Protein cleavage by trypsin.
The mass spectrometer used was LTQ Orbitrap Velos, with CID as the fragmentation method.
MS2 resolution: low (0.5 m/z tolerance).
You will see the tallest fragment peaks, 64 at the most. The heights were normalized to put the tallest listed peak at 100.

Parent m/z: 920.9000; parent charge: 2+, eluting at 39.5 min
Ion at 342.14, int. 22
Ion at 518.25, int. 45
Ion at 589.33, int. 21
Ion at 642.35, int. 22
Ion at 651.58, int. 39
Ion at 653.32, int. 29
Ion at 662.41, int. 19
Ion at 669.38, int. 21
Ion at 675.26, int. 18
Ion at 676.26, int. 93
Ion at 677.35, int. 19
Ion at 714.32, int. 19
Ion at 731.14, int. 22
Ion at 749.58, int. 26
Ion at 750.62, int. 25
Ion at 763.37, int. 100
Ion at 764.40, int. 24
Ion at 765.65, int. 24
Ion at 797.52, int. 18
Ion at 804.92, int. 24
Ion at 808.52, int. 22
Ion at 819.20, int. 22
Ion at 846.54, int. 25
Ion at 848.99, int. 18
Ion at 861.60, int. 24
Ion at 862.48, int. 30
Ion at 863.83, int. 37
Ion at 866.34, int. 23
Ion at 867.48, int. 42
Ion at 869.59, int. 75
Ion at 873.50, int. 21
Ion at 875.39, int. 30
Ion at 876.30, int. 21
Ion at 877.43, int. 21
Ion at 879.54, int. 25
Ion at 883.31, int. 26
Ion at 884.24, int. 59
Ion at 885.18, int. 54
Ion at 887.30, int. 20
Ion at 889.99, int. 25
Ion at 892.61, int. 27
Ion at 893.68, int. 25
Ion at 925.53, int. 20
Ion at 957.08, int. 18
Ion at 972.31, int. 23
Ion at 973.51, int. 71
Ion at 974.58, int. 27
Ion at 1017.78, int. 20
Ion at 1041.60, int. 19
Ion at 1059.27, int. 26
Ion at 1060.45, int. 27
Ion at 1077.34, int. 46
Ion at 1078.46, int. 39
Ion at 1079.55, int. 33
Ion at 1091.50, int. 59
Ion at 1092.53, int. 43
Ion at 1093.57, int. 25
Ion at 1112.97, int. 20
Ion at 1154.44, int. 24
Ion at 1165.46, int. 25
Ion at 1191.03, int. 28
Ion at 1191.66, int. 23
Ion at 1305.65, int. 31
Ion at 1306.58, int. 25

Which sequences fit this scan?
ASTFEDVTQVSSAY(ph)QK (95%)

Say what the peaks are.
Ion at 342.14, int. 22 n/a
Ion at 518.25, int. 45 y3
Ion at 589.33, int. 21 y4
Ion at 642.35, int. 22 n/a
Ion at 651.58, int. 39 n/a
Ion at 653.32, int. 29 y11^2+
Ion at 662.41, int. 19 n/a
Ion at 669.38, int. 21 n/a
Ion at 675.26, int. 18 n/a
Ion at 676.26, int. 93 y5
Ion at 677.35, int. 19 y5 13C
Ion at 714.32, int. 19 n/a
Ion at 731.14, int. 22 n/a
Ion at 749.58, int. 26 n/a
Ion at 750.62, int. 25 n/a
Ion at 763.37, int. 100 y6
Ion at 764.40, int. 24 y6 13C
Ion at 765.65, int. 24 n/a
Ion at 797.52, int. 18 n/a
Ion at 804.92, int. 24 n/a
Ion at 808.52, int. 22 n/a
Ion at 819.20, int. 22 n/a
Ion at 846.54, int. 25 n/a
Ion at 848.99, int. 18 n/a
Ion at 861.60, int. 24 n/a
Ion at 862.48, int. 30 y7
Ion at 863.83, int. 37 n/a
Ion at 866.34, int. 23 n/a
Ion at 867.48, int. 42 n/a
Ion at 869.59, int. 75 n/a
Ion at 873.50, int. 21 n/a
Ion at 875.39, int. 30 n/a
Ion at 876.30, int. 21 n/a
Ion at 877.43, int. 21 n/a
Ion at 879.54, int. 25 n/a
Ion at 883.31, int. 26 n/a
Ion at 884.24, int. 59 n/a
Ion at 885.18, int. 54 n/a
Ion at 887.30, int. 20 n/a
Ion at 889.99, int. 25 n/a
Ion at 892.61, int. 27 n/a
Ion at 893.68, int. 25 n/a
Ion at 925.53, int. 20 n/a
Ion at 957.08, int. 18 n/a
Ion at 972.31, int. 23 n/a
Ion at 973.51, int. 71 y8-NH3
Ion at 974.58, int. 27 y8-NH3 13C
Ion at 1017.78, int. 20 n/a
Ion at 1041.60, int. 19 n/a
Ion at 1059.27, int. 26 n/a
Ion at 1060.45, int. 27 n/a
Ion at 1077.34, int. 46 n/a
Ion at 1078.46, int. 39 n/a
Ion at 1079.55, int. 33 n/a
Ion at 1091.50, int. 59 y9
Ion at 1092.53, int. 43 y9 13C
Ion at 1093.57, int. 25 n/a
Ion at 1112.97, int. 20 n/a
Ion at 1154.44, int. 24 n/a
Ion at 1165.46, int. 25 b11
Ion at 1191.03, int. 28 n/a
Ion at 1191.66, int. 23 n/a
Ion at 1305.65, int. 31 y11
Ion at 1306.58, int. 25 y11 13C

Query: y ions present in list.
y3, y4, y5, y6, y7, y9 and y11.

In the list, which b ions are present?
b11.

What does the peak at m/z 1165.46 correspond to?
That's b11 at m/z 1165.46, in other words the first 11 residues (ASTFEDVTQVS), charge 1+.